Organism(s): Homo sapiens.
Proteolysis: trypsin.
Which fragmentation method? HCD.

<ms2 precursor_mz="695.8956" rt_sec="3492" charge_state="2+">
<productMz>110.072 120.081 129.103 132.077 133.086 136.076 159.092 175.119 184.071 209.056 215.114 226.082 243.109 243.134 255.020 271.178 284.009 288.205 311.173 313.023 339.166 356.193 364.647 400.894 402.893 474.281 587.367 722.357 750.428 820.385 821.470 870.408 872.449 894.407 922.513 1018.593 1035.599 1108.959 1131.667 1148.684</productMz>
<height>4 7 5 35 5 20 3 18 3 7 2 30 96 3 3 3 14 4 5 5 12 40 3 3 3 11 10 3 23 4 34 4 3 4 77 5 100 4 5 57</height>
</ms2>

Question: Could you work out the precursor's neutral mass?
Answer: Neutral mass = 2 × (m/z − 1.00728) = 1389.777 Da.

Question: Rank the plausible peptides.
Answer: {"NQILTAYLWIR": "99%"}

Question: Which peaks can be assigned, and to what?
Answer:
Y immonium 136.076
W immonium 159.092
y1 175.119
a2 215.114
b2-NH3 226.082
b2 243.109
y2-NH3 271.178
y2 288.205
b3-NH3 339.166
b3 356.193
y3 474.281
y4 587.367
y5 750.428
y6 821.470
y7 922.513
y8 1035.599
y9 1148.684

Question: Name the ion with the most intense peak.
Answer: Ion y8 is the peak at m/z 1035.599: the last 8 residues (LTAYLWIR), charge 1+.